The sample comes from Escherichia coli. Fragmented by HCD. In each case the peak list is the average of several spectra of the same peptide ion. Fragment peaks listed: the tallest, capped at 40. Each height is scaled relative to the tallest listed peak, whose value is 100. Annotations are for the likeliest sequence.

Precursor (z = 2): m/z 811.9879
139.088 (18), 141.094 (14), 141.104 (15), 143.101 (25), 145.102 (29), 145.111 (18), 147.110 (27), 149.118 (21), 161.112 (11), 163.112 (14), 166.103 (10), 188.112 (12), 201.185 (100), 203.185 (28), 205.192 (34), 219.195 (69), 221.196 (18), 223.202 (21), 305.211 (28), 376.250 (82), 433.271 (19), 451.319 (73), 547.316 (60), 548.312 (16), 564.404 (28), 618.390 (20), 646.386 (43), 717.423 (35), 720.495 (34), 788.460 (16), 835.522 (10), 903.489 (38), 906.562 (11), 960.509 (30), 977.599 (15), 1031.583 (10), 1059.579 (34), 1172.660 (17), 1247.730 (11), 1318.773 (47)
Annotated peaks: {"451.319": "y1+", "564.404": "y2+", "720.495": "y4+", "835.522": "y5+", "906.562": "y6+", "977.599": "y7+", "1247.730": "y10+", "376.250": "b1+", "433.271": "b2+", "547.316": "b3+", "646.386": "b4+", "717.423": "b5+", "788.460": "b6+", "903.489": "b7+", "960.509": "b8+", "1059.579": "b9+", "1172.660": "b10+", "618.390": "a4+", "1031.583": "a9+", "305.211": "whole tag", "548.312": "b3+ isotope"}
Rank 1: [iTRAQ8plex]-AGNVAADGVIK[iTRAQ8plex] (prob. 99%)
Mods: an iTRAQ 8-plex tag on the N-terminus and an iTRAQ 8-plex tag on K11
Elemental formula: C57[13C]14H123N19[15N]2O21
Calculated mass: 1621.9613 Da
Backbone bonds with an ion: 10 of 10
Protein match: Elongation factor Ts (tsf, P0A6P1)
Location: 53-63
Protein's organism: Escherichia coli
Order not fixed by the main ion series: none